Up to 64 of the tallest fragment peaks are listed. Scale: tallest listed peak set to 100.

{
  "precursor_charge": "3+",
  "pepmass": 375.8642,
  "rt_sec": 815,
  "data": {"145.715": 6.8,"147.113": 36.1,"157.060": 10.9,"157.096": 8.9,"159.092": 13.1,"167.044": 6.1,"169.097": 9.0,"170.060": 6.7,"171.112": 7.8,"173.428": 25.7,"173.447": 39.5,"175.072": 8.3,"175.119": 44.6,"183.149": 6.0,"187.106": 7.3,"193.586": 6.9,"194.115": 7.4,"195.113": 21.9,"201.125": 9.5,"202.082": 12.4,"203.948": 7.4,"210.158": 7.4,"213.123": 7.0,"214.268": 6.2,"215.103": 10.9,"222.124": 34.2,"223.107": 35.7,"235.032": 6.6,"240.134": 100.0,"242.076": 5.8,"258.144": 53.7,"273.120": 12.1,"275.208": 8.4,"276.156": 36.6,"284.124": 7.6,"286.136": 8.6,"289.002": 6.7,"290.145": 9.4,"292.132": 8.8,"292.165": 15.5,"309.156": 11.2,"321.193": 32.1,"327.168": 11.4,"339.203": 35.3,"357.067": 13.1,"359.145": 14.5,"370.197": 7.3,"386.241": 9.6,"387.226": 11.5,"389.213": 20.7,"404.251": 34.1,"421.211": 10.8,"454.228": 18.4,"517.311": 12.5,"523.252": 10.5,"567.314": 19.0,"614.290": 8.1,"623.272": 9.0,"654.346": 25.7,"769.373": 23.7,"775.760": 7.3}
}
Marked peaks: y1+ +K = 147.113 | y2+ +E = 276.156 | y3+ +K = 404.251 | y4+ +Y = 567.314 | y5+ +S = 654.346 | y6+ +D = 769.373 | b2+ +EK = 258.144 | y3-H2O+ = 386.241 | y3-NH3+ = 387.226 | y3-NH3++ = 194.115 | b2-H2O+ = 240.134 | b3-H2O+ = 339.203 | b4-H2O+ = 454.228 | int YKE = 421.211
Sequence: EKVDSYKEK
Estimated confidence: near certain, 99%
Mods: none | Theoretical neutral mass: 1124.5714 Da | Precursor mass error: -0.5 ppm | Share of listed intensity explained: 41% | Bonds covered: 7 of 8 | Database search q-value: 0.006 | Protein: Acetyl-coenzyme A carboxylase carboxyl transferase subunit beta (accD, Q187P6) | Protein positions: 98-106 | Species: Clostridioides difficile | Stretches of unproven order: E1-K2

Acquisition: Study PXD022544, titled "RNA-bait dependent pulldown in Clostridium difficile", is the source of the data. Taxon: Clostridioides difficile 630. The sample: strain: 630; material: cell lysate; extract: RNA-bait pull-down eluate (streptavidin beads). The protease used was trypsin. Fragment spectra were generated by HCD and measured on Orbitrap Fusion.